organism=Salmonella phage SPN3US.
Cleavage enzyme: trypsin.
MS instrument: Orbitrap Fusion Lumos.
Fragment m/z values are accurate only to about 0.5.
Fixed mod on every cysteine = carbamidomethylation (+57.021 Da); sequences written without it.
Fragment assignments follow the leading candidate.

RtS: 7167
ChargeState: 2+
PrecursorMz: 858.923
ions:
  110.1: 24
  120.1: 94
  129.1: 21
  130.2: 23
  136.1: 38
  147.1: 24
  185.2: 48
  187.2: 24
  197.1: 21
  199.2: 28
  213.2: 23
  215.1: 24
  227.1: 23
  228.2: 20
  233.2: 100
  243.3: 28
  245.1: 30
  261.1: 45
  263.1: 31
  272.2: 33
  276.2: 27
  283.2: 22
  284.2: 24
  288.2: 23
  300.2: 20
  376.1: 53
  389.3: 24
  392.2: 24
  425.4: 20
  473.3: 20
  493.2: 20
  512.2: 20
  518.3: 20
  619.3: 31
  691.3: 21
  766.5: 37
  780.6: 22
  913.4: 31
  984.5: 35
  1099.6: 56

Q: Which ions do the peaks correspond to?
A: {"147.1": "y1 +K", "276.2": "y2 +E", "389.3": "y3 +L", "518.3": "y4 +E", "619.3": "y5 +T", "766.5": "y6 +F", "913.4": "y7 +F", "984.5": "y8 +A", "493.2": "y8^2+", "1099.6": "y9 +D", "261.1": "b2 +LF", "376.1": "b3 +D", "129.1": "y1-18", "130.2": "y1-17", "243.3": "b2-18", "233.2": "a2", "120.1": "imm. F"}

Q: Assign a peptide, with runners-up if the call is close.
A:
1) LFDELDAFFTELEK, 99%